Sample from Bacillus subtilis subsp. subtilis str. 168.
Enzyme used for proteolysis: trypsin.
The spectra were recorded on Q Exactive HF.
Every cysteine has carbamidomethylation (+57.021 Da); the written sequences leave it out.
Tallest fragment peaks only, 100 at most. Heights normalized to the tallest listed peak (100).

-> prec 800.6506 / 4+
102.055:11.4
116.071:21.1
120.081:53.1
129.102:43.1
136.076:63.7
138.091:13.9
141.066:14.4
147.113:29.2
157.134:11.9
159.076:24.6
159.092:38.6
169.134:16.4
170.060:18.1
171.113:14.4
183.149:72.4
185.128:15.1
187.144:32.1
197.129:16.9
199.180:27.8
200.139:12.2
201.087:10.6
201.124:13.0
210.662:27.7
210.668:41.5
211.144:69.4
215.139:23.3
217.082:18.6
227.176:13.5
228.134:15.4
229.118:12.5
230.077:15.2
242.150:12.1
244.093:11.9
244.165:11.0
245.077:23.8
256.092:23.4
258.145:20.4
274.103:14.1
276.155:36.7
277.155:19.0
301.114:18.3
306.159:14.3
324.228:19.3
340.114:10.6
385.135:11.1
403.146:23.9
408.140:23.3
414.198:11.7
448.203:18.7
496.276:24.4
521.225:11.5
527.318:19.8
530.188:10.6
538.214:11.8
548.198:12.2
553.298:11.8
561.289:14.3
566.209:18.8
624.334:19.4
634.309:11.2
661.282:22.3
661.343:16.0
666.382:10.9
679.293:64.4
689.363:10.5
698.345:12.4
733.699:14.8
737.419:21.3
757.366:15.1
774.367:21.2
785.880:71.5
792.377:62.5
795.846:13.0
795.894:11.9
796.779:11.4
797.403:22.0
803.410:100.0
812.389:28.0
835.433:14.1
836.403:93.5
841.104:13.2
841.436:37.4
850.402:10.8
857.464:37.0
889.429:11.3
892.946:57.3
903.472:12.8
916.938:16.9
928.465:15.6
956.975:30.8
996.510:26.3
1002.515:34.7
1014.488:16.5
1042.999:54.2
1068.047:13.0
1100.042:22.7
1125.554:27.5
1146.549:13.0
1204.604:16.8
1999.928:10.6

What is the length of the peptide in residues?
Peptide length = 31 residues.

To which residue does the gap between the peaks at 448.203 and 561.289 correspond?
Gap: 113.086 | Match: leucine or isoleucine (L/I) | Residue mass: 113.084

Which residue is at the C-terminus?
K, that is, lysine.

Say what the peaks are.
  147.11 y1
  276.16 y2
  448.20 y4
  561.29 y5
  698.35 y6
  812.39 y7
  996.51 y9
  1125.55 y10
  757.37 y14++
  785.88 y15++
  836.40 y16++
  892.95 y17++
  928.47 y18++
  956.98 y19++
  1014.49 y20++
  1043.00 y21++
  1204.60 y24++
  803.41 y24+++
  841.10 y25+++
  159.08 b2
  274.10 b3
  403.15 b4
  566.21 b5
  679.29 b6
  792.38 b7
  889.43 b8
  1002.52 b9
  129.10 y1-H2O
  258.15 y2-H2O
  141.07 b2-H2O
  256.09 b3-H2O
  385.14 b4-H2O
  548.20 b5-H2O
  661.28 b6-H2O
  774.37 b7-H2O
  538.21 a5
  157.13 internal AL-CO
  171.11 internal IG
  183.15 internal IP-CO
  185.13 internal AL
  187.14 internal LT-CO
  197.13 internal LT-H2O
  199.18 internal II-CO
  200.14 internal LN-CO
  201.09 internal EA
  211.14 internal IP
  215.14 internal LT
  217.08 internal TD
  227.18 internal II
  228.13 internal LN
  230.08 internal GDG
  242.15 internal GAL
  244.09 internal DGA
  245.08 internal DE
  277.16 internal YI
  301.11 internal GDGA
  324.23 internal IIP
  408.14 internal DEY
  496.28 internal PIIGD
  521.23 internal DEYI
  553.30 internal PIIGDG
  102.06 imm E
  136.08 imm Y
  841.44 y25+++ 13C

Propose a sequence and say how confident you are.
{"GTDEYIIPIIGDGALTGGM(+15.99)ALEALNHIGDEK": 0.99}

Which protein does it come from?
1-deoxy-D-xylulose-5-phosphate synthase (dxs, P54523), residues 133 to 163.

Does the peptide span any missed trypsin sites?
No site was missed.